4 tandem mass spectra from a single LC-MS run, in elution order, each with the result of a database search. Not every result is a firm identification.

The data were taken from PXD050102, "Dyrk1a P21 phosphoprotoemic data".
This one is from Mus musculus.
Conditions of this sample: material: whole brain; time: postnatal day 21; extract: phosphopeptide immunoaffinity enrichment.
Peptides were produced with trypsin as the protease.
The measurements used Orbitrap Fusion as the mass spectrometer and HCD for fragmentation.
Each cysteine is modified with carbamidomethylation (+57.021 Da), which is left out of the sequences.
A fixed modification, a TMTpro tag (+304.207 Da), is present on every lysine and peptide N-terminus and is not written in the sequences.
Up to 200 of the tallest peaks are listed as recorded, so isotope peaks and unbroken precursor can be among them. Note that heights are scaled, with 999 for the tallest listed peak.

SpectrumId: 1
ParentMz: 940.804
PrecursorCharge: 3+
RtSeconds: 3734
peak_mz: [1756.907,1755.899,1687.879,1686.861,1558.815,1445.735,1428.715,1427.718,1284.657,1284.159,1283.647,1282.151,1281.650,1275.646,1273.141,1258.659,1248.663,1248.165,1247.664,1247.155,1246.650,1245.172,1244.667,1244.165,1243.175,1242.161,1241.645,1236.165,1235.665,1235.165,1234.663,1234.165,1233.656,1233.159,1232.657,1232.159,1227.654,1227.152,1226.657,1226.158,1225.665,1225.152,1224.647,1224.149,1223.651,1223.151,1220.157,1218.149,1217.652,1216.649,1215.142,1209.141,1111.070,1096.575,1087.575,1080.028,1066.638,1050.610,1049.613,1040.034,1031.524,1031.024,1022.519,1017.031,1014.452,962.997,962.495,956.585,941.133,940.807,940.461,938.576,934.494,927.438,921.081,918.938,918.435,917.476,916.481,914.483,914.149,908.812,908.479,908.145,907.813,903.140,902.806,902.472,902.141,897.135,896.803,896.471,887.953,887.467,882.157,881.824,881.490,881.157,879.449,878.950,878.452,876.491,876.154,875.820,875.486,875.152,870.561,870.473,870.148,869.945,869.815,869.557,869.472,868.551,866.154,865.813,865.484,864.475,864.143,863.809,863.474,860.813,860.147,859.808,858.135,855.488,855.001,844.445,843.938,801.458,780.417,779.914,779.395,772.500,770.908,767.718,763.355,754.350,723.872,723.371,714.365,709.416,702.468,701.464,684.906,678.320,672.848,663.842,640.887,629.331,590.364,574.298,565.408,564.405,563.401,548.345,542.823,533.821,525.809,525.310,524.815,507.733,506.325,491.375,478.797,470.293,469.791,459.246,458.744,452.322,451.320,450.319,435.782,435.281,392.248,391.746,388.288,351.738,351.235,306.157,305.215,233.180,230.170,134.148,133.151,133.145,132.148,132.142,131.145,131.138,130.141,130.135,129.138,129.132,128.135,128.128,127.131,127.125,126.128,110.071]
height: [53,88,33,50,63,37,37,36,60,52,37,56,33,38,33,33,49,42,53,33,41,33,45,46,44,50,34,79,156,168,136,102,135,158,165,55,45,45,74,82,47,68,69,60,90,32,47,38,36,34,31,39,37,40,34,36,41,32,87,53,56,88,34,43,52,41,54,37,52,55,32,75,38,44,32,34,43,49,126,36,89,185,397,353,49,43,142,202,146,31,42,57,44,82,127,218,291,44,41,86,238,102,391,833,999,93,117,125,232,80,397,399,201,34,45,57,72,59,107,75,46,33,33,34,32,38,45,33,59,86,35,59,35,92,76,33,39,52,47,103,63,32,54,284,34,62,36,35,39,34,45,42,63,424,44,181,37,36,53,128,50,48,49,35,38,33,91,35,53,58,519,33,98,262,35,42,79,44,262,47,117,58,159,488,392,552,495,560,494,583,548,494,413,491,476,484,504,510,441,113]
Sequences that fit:
  SRPSS[Phospho]DLNNSTLQS[Phospho]PAHLK (confidence 50%)
  SRPS[Phospho]SDLNNSTLQS[Phospho]PAHLK (confidence 40%)
The doubt is over which residue is modified.
Species: Mus musculus
Marked peaks (top candidate): 110.07 imm. H | 126.13 reporter | 127.13 reporter | 127.13 reporter | 128.13 reporter | 128.14 reporter | 129.13 reporter | 129.14 reporter | 130.14 reporter | 130.14 reporter | 131.14 reporter | 131.15 reporter | 132.14 reporter | 132.15 reporter | 133.15 reporter | 133.15 reporter | 134.15 reporter | 305.22 intact tag | 306.16 PAH internal | 351.24 y3++ | 351.74 y3++ isotope | 435.28 y5++ | 435.78 y5++ isotope | 451.32 y1+ | 452.32 y1+ isotope | 458.74 b6-H3PO4++ | 459.25 b6-H3PO4++ isotope | 469.79 y6-H3PO4++ | 470.29 y6-H3PO4++ isotope | 507.73 b6++ | 533.82 y7-H3PO4++ | 548.35 b2+ | 564.41 y2+ | 565.41 y2+ isotope | 574.30 y7-NH3++ | 590.36 y8-H3PO4++ | 629.33 b9-H3PO4++ | 640.89 y9-H3PO4++ | 672.85 b10-H3PO4++ | 678.32 b9++ | 701.46 y3+ | 702.47 y3+ isotope | 723.37 b11-H3PO4++ | 723.87 b11-H3PO4++ isotope | 763.36 b11-H2O++ | 772.50 y4+ | 779.91 b12-H3PO4++ | 780.42 b12-H3PO4++ isotope | 801.46 b5-H3PO4+ | 843.94 b13-H3PO4++ | 844.45 b13-H3PO4++ isotope | 869.56 y5+ | 908.15 precursor-H3PO4+++ | 908.48 precursor-H3PO4+++ isotope | 908.81 precursor-H3PO4+++ 2nd isotope | 916.48 b6-H3PO4+ | 927.44 b14-H3PO4++ | 938.58 y6-H3PO4+ | 940.81 precursor+++ | 941.13 precursor+++ isotope | 1014.45 b6+ | 1066.64 y7-H3PO4+ | 1445.74 b11-H3PO4+ | 1558.82 b12-H3PO4+ | 1686.86 b13-H3PO4+

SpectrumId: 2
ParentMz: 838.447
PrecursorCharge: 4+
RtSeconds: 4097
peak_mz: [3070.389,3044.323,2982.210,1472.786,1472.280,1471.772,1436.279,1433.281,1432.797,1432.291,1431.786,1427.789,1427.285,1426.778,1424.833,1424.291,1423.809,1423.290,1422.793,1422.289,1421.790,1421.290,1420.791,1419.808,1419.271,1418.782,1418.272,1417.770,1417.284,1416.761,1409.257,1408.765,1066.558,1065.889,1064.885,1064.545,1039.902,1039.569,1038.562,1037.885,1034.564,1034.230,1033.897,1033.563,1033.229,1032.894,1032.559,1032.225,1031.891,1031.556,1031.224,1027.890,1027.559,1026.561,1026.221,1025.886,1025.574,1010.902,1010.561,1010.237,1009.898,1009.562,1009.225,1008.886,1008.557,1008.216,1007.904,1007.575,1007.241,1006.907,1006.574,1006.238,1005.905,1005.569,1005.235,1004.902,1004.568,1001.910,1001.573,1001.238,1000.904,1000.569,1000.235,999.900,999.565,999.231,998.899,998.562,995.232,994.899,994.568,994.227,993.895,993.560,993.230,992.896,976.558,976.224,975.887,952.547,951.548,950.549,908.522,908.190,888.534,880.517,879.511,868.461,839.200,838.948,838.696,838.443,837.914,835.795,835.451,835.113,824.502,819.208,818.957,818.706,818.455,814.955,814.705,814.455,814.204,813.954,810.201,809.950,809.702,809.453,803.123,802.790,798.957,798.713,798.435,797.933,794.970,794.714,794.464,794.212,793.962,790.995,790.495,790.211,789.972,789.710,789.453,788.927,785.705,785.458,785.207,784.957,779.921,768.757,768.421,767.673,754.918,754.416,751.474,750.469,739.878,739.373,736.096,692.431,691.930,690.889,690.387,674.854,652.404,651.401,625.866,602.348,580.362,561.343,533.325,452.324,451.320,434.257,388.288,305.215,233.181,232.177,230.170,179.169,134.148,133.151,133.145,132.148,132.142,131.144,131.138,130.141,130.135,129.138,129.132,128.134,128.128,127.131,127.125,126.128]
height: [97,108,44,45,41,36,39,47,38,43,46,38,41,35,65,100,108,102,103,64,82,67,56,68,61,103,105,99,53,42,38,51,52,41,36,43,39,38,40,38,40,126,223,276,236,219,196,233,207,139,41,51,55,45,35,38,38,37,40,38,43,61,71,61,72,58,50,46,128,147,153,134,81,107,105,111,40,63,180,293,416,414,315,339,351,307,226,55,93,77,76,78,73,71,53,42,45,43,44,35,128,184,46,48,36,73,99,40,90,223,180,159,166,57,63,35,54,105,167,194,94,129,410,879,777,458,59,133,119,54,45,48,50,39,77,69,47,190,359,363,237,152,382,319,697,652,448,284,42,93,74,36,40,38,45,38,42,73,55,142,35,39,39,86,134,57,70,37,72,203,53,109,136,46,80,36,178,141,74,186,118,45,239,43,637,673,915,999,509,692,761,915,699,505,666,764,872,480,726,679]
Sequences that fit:
  EVS[Phospho]SKEEQS[Phospho]PVKAEVAEK (confidence 80%)
  EVSS[Phospho]KEEQS[Phospho]PVKAEVAEK (confidence 20%)
The doubt is over which residue is modified.
Species: Mus musculus
Marked peaks (top candidate): 126.13 reporter | 127.13 reporter | 127.13 reporter | 128.13 reporter | 128.13 reporter | 129.13 reporter | 129.14 reporter | 130.14 reporter | 130.14 reporter | 131.14 reporter | 131.14 reporter | 132.14 reporter | 132.15 reporter | 133.15 reporter | 133.15 reporter | 134.15 reporter | 305.22 intact tag | 434.26 b1+ | 451.32 y1+ | 452.32 y1+ isotope | 533.33 b2+ | 561.34 b5-H3PO4++ | 580.36 y2+ | 602.35 b3-H3PO4+ | 625.87 b6-H3PO4++ | 651.40 y3+ | 652.40 y3+ isotope | 674.85 b6++ | 690.39 b7-H3PO4++ | 690.89 b7-H3PO4++ isotope | 691.93 y7++ | 692.43 y7++ isotope | 739.37 b7++ | 739.88 b7++ isotope | 750.47 y4+ | 751.47 y4+ isotope | 754.42 b8-H3PO4++ | 754.92 b8-H3PO4++ isotope | 813.95 precursor-H3PO4++++ | 814.20 precursor-H3PO4++++ isotope | 814.46 precursor-H3PO4++++ 2nd isotope | 814.71 precursor-H3PO4++++ 3rd isotope | 824.50 y10-H3PO4++ | 838.44 precursor++++ | 838.70 precursor++++ isotope | 838.95 precursor++++ 2nd isotope | 839.20 precursor++++ 3rd isotope | 879.51 y5+ | 880.52 y5+ isotope | 888.53 y11-H3PO4++ | 950.55 y6+ | 951.55 y6+ isotope | 952.55 y6+ 2nd isotope | 1066.56 y13++

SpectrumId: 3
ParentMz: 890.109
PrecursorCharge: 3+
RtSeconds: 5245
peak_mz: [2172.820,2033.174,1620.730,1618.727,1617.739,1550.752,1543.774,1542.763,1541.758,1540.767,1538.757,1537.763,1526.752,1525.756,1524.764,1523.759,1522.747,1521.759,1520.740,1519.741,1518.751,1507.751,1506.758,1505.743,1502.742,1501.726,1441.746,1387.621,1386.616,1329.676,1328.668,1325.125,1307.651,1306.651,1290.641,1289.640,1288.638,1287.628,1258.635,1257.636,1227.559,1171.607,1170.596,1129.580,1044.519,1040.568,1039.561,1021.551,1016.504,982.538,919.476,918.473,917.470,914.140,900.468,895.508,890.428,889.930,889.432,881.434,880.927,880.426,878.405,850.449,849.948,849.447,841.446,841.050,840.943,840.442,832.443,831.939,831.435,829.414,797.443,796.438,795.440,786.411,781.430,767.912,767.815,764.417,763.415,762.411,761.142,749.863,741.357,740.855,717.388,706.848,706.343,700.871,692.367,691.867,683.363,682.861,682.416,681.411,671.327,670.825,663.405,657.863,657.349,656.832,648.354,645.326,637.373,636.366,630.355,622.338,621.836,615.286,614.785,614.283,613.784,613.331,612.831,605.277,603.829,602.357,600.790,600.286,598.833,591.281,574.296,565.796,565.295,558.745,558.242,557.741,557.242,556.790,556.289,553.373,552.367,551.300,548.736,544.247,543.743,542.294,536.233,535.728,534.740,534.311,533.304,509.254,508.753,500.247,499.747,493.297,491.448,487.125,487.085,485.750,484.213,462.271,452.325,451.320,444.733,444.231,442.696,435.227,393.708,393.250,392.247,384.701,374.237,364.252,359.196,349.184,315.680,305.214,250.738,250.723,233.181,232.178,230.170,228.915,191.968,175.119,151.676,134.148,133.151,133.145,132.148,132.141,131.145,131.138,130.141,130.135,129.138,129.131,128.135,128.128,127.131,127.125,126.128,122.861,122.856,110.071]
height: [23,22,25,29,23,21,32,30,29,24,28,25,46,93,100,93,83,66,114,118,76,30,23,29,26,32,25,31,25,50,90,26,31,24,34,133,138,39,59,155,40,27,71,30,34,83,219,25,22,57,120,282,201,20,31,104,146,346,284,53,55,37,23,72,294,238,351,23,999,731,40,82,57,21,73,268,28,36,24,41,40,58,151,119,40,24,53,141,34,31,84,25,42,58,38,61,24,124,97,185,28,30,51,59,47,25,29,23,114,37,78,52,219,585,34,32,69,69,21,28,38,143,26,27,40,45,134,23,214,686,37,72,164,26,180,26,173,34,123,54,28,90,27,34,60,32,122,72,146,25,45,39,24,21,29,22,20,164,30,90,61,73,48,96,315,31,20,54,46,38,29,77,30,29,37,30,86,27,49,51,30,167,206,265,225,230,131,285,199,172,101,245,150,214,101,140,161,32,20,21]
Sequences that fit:
  STHSS[Phospho]TELLASMGSVDETK (confidence 95%)
Explained intensity: 50%
Species: Mus musculus
Residues the ladder does not order: T6-E7
Marked peaks: 110.07 imm. H | 126.13 reporter | 127.13 reporter | 127.13 reporter | 128.13 reporter | 128.14 reporter | 129.13 reporter | 129.14 reporter | 130.14 reporter | 130.14 reporter | 131.14 reporter | 131.15 reporter | 132.14 reporter | 132.15 reporter | 133.15 reporter | 133.15 reporter | 134.15 reporter | 305.21 intact tag | 315.68 b3++ | 359.20 b4++ | 364.25 a1+ | 392.25 b1+ | 393.25 b1+ isotope | 393.71 b5-H3PO4++ | 442.70 b5++ | 444.23 b6-H3PO4++ | 444.73 b6-H3PO4++ isotope | 451.32 y1+ | 452.33 y1+ isotope | 484.21 b6-H2O++ | 493.30 b2+ | 508.75 b7-H3PO4++ | 509.25 b7-H3PO4++ isotope | 548.74 b7-H2O++ | 552.37 y2+ | 553.37 y2+ isotope | 557.74 b7++ | 558.24 b7++ isotope | 558.75 b7++ 2nd isotope | 565.30 b8-H3PO4++ | 565.80 b8-H3PO4++ isotope | 602.36 a3+ | 605.28 b8-H2O++ | 614.28 b8++ | 614.79 b8++ isotope | 615.29 b8++ 2nd isotope | 621.84 b9-H3PO4++ | 622.34 b9-H3PO4++ isotope | 630.36 b3+ | 657.35 b10-H3PO4++ | 663.41 y3-H2O+ | 670.83 b9++ | 671.33 b9++ isotope | 681.41 y3+ | 682.42 y3+ isotope | 700.87 b11-H3PO4++ | 706.34 b10++ | 706.85 b10++ isotope | 717.39 b4+ | 740.86 b11-H2O++ | 741.36 b11-H2O++ isotope | 749.86 b11++ | 786.41 b5-H3PO4+ | 796.44 y4+ | 797.44 y4+ isotope | 878.41 b14-H2O++ | 895.51 y5+ | 982.54 y6+ | 1016.50 b7-H3PO4+ | 1021.55 y7-H2O+ | 1039.56 y7+ | 1040.57 y7+ isotope | 1129.58 b8-H3PO4+ | 1170.60 y8+ | 1171.61 y8+ isotope | 1227.56 b8+ | 1257.64 y9+ | 1258.64 y9+ isotope | 1328.67 y10+ | 1329.68 y10+ isotope | 1441.75 y11+

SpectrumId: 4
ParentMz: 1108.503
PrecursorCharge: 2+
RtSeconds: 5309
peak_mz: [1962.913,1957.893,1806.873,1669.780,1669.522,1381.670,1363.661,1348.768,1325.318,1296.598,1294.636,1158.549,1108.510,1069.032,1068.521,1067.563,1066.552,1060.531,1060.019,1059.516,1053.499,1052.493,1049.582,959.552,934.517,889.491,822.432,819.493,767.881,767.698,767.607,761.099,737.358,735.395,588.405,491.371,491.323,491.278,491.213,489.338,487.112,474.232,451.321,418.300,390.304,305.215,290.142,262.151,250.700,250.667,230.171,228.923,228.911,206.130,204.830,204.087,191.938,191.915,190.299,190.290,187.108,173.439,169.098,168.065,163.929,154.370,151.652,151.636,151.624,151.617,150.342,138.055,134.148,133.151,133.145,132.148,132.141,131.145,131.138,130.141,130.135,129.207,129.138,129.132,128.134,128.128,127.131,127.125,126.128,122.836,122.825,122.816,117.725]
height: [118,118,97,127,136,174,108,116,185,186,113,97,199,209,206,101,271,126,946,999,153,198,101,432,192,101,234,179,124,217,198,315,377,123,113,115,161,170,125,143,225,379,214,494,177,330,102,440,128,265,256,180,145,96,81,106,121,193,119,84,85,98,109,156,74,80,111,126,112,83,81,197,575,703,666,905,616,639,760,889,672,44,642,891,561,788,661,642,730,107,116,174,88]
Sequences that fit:
  GSQGTSPFPMSPPS[Phospho]PDSR (confidence 90%)
Explained intensity: 65%
Species: Mus musculus
Residues the ladder does not order: G1-T5, P7-F8, P9-M10, P12-S14, P15-D16, S17-R18
Marked peaks: 126.13 reporter | 127.13 reporter | 127.13 reporter | 128.13 reporter | 128.13 reporter | 129.13 reporter | 129.14 reporter | 130.14 reporter | 130.14 reporter | 131.14 reporter | 131.15 reporter | 132.14 reporter | 132.15 reporter | 133.15 reporter | 133.15 reporter | 134.15 reporter | 262.15 y2+ | 305.22 intact tag | 474.23 y4+ | 735.40 b5+ | 737.36 y7-H3PO4+ | 822.43 b6+ | 1052.49 y10-H3PO4+ | 1053.50 y10-H3PO4+ isotope | 1059.52 precursor-H3PO4++ | 1060.02 precursor-H3PO4++ isotope | 1066.55 b8+ | 1067.56 b8+ isotope | 1108.51 precursor++ | 1294.64 b10+ | 1296.60 y12-H3PO4+ | 1363.66 b11-H2O+ | 1381.67 b11+ | 1669.78 y16-H3PO4+